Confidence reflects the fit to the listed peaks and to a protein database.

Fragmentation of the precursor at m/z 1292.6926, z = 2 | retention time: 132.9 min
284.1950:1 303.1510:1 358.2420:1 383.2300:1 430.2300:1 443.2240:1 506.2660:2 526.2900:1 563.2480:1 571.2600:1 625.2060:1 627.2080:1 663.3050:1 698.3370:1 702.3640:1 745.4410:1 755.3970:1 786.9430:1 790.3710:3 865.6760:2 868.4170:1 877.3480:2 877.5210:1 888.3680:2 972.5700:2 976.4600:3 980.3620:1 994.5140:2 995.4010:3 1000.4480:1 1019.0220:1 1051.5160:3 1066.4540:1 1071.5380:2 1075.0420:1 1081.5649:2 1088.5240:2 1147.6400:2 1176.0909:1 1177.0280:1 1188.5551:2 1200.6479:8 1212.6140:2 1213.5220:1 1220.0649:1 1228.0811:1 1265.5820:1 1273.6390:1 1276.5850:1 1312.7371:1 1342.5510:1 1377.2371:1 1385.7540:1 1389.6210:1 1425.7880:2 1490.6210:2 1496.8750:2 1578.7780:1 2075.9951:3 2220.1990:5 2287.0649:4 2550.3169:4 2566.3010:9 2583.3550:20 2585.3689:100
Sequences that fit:
* SFEAQGGLANIAILNNNLNTLIQR	55%
* none of these	45%
Interpreted peaks: 563.2480 (b5), 790.3710 (b8), 1088.5240 (b11), 1312.7371 (y11), 1385.7540 (b14), 1496.8750 (y13)

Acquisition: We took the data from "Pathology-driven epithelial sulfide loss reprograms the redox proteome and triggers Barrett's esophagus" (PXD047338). organism=Homo sapiens. Conditions of this sample: material: esophageal biopsy. Protease: trypsin. Note that the instrument was timsTOF Pro 2.